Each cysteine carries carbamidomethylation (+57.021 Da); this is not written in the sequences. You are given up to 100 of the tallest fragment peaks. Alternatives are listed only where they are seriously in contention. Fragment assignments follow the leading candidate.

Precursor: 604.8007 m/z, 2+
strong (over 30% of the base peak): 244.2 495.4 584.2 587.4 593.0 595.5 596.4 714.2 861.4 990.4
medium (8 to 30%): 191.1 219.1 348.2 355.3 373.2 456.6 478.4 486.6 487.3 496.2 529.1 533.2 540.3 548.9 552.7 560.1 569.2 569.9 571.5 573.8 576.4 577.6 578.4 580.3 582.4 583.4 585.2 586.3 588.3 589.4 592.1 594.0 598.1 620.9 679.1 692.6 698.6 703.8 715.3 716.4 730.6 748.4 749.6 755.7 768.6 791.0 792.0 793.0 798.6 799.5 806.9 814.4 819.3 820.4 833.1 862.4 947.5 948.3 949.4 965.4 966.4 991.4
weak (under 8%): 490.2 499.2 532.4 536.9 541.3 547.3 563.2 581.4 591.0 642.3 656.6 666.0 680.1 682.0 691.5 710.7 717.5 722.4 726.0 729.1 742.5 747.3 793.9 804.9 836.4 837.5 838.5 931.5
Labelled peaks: 191.1 (a2), 219.1 (b2), 244.2 (y2), 348.2 (b3), 373.2 (y3), 487.3 (y4), 569.2 (y9^2), 584.2 (y5-17), 585.2 (y5-17 iso1), 595.5 (p-18^2), 714.2 (y6), 715.3 (y6 iso1), 722.4 (b6), 819.3 (b7-17), 836.4 (b7), 861.4 (y7), 862.4 (y7 iso1), 948.3 (b8-17), 949.4 (b8-17 iso1), 965.4 (b8), 966.4 (b8 iso1), 990.4 (y8), 991.4 (y8 iso1)
Hits:
  AFEFINNEPK: near certain
Molecular formula: C56H81N13O17 | Calculated mass: 1207.5873 Da | Precursor error: -0.4 ppm | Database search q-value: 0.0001 | Residues whose order the peaks leave open: I5-N6, P9-K10

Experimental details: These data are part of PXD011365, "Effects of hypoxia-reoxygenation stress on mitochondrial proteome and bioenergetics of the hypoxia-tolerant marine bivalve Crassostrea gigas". The sample was sourced from Magallana gigas. The sample: material: gill mitochondria; extract: phosphoprotein-enriched mitochondrial proteins. The protein sample was treated with trypsin for digestion. Fragment tolerance: 0.5 m/z.